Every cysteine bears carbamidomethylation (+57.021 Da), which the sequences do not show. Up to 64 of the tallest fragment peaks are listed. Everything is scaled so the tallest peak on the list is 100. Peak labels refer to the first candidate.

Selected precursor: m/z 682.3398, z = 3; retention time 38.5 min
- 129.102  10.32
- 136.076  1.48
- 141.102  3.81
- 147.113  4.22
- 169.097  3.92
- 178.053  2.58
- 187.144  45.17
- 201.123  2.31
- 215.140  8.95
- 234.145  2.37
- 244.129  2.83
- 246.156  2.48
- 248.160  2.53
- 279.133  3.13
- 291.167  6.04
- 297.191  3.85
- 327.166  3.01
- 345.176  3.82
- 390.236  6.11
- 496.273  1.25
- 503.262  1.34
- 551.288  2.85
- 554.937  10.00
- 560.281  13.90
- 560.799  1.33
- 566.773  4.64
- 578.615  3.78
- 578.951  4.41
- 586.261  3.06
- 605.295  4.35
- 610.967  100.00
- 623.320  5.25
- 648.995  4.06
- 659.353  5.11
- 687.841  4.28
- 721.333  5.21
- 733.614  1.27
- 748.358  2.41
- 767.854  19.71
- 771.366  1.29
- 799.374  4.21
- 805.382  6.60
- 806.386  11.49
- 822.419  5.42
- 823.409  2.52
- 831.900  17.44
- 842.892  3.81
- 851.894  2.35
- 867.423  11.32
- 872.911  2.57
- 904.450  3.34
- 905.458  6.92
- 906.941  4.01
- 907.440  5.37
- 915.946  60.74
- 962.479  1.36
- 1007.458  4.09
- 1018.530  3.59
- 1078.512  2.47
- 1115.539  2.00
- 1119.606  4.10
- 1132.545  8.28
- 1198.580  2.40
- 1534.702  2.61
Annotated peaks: 147.113 (y1 +K) | 234.145 (y2 +S) | 291.167 (y3 +G) | 390.236 (y4 +V) | 904.450 (y8) | 1132.545 (y10 +PM) | 566.773 (y10^2+) | 623.320 (y11^2+ +L) | 687.841 (y12^2+ +E) | 1534.702 (y13 +C) | 767.854 (y13^2+) | 831.900 (y14^2+ +K) | 867.423 (y15^2+ +A) | 578.615 (y15^3+) | 915.946 (y16^2+ +P) | 610.967 (y16^3+) | 215.140 (b2 +TL) | 129.102 (y1-H2O) | 906.941 (y16-H2O^2+) | 907.440 (y16-NH3^2+) | 187.144 (a2) | 141.102 (internal-PA-CO) | 169.097 (internal-PA) | 244.129 (internal-VGS) | 297.191 (internal-PAK) | 578.951 (y15^3+ M+1)
Sequence: TLPAKCELPMRDNEVGSK
Match confidence: fairly high, 90%
Modified residues: only the fixed ones
Monoisotopic mass: 2044.0081 Da
Mass error: -5.2 ppm
Matched intensity: 71%
Bond coverage: 12 of 17
Observed mass: 2043.998 Da

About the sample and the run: Digested with trypsin. These are HCD spectra acquired on Q Exactive.